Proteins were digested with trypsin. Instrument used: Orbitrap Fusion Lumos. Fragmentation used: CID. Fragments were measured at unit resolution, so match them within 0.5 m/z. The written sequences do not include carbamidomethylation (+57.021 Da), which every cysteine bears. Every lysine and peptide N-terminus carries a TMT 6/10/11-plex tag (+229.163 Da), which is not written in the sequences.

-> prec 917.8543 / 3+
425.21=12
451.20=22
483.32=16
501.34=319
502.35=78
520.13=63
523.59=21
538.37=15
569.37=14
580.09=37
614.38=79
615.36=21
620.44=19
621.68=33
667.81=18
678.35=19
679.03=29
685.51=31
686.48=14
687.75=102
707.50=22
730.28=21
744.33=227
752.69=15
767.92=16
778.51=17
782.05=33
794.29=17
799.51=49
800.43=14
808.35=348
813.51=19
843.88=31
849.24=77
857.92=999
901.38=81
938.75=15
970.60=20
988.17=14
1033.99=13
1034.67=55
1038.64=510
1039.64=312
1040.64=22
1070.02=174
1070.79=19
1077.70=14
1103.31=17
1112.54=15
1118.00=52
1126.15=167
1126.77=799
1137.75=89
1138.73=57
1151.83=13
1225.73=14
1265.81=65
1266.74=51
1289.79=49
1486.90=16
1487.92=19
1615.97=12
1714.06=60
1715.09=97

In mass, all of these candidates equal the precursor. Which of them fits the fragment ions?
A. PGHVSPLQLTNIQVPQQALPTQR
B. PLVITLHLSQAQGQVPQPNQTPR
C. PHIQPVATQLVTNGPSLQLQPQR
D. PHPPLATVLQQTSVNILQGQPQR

Which one? A, PGHVSPLQLTNIQVPQQALPTQR. Series b and y, matched ions: 22 for A, 5 for B, 5 for C and 3 for D.

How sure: very high, 99%
Labelled peaks:
- y4, 501.34
- y5 +L, 614.38
- y6 +A, 685.51
- y9 +PQQ, 1038.64
- y9(2+), 520.13
- y10 +V, 1137.75
- y11 +Q, 1265.81
- b4, 620.44
- b5 +S, 707.50
- b8(2+) +PLQ, 523.59
- b9(2+) +L, 580.09
- b11(2+) +TN, 687.75
- b12 +I, 1486.90
- b12(2+), 744.33
- b13(2+) +Q, 808.35
- b14 +V, 1714.06
- b14(2+), 857.92
- b18(2+), 1070.02
- b19(2+) +L, 1126.15
- y4+i, 502.35
- y5+i, 615.36
- y6+i, 686.48
- y9+i, 1039.64
- y10+i, 1138.73
- y11+i, 1266.74